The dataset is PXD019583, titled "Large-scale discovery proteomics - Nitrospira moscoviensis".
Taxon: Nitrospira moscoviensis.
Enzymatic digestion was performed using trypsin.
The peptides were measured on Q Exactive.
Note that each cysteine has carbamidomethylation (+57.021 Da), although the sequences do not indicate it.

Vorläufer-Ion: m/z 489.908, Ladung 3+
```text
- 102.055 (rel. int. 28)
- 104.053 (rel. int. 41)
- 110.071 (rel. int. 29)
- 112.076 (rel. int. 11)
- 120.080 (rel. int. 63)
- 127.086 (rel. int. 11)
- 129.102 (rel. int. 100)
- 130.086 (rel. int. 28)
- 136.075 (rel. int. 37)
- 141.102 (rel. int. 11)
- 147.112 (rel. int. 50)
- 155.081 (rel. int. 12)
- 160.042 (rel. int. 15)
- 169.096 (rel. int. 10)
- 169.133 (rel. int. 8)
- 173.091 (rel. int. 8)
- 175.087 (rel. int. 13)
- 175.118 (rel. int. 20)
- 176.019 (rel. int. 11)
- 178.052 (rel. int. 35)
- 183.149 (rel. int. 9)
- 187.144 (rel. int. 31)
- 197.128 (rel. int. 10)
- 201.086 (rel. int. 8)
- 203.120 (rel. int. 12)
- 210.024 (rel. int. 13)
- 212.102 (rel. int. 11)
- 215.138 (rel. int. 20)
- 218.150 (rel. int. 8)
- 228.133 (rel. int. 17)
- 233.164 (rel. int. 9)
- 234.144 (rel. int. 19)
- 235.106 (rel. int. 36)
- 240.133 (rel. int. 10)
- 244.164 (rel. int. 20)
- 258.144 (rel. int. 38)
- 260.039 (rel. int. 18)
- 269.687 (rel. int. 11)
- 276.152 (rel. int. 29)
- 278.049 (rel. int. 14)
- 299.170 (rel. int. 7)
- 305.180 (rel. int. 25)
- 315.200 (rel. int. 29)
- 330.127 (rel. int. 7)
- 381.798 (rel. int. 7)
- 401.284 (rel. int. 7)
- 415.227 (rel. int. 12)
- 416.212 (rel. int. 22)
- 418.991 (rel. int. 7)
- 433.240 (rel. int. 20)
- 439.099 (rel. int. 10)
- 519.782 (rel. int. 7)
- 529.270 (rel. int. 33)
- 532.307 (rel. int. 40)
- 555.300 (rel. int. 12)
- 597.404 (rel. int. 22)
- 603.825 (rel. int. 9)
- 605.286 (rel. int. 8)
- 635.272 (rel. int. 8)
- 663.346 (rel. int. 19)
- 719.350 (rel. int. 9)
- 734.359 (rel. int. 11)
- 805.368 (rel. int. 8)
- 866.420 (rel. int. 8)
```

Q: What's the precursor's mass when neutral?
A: 1466.702 Da, where the mass equals 3 times (m/z − 1.00728).

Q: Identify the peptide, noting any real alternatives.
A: FKEAEEAMVQASK
Confidence: 99%

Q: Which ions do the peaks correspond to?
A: 129.102: y1-18 | 120.080: Imm-F | 147.112: y1 | 104.053: Imm-M | 532.307: y5 | 258.144: y5-17^2 | 102.055: Imm-E | 130.086: y1-17 | 305.180: y3 | 416.212: y4-17 | 433.240: y4 | 234.144: y2 | 663.346: y6 | 415.227: y4-18 | 734.359: precursor^2 | 805.368: b7 | 605.286: b5 | 330.127: int. EAE | 299.170: int. VQA

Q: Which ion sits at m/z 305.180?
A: For m/z 305.180, the assignment is y3: the last 3 residues (ASK), charge 1+.

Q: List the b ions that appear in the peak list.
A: b5 and b7.

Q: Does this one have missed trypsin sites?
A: 1 found, after K2.

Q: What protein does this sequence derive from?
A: Peptidase C14 caspase domain-containing protein (NITMOv2_3180, A0A0K2GFF4), residues 387 to 399.